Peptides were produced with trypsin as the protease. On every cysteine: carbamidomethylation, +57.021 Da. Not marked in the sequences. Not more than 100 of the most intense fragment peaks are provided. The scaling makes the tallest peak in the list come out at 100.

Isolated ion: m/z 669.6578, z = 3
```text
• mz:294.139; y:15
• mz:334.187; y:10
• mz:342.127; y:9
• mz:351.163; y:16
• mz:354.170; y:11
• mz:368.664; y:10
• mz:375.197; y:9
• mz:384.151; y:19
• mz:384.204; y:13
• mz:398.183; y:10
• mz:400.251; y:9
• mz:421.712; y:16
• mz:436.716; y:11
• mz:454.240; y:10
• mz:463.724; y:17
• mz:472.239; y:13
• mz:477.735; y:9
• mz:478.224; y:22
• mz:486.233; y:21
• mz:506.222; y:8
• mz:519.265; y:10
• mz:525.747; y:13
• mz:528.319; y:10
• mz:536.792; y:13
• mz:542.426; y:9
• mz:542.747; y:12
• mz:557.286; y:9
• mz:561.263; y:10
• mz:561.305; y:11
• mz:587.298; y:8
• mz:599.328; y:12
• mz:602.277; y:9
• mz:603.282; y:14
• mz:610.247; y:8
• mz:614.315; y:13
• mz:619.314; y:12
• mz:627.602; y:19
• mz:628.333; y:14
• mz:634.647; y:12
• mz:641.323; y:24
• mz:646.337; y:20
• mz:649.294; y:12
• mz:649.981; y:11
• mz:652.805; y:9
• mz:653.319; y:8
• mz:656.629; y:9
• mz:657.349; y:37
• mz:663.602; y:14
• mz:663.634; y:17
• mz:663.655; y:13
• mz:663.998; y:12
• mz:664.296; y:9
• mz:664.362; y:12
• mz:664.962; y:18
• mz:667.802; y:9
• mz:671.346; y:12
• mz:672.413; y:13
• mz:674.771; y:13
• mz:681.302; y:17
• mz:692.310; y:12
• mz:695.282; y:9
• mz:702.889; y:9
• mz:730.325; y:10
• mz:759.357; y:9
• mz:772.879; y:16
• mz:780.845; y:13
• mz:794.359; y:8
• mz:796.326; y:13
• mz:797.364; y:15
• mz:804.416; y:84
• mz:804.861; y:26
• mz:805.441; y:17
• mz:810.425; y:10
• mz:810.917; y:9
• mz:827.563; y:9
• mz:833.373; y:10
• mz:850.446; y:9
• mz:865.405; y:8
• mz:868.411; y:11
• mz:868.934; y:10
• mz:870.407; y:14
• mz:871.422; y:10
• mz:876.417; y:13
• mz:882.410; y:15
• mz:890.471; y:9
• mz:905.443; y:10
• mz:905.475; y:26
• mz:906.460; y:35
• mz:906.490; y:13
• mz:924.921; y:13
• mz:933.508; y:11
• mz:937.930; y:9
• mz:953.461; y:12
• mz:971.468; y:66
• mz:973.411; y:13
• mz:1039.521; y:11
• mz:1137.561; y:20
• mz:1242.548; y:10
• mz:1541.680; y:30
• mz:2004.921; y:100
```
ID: APDKETEVTMTFEQGVPK
Confidence: 0.90
Mods: none | Formula: C87H139N21O31S | Intensity explained: 24% | Cleavages seen: 8 of 17 | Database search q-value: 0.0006 | Neutral mass: 2005.952 Da | Residues the ladder does not order: A1-V8, G15-V16, P17-K18
Identified fragments:
mz,ion
804.42,y7
971.47,b9
657.35,y6
905.48,y8
486.23,b9^2
1137.56,y10
882.41,b16^2
870.41,b8
663.66,p-18^3
542.75,b10-18^2
664.00,p-17^3
953.46,b9-18
528.32,y5
602.28,b11^2
400.25,y4
506.22,internal TFEQ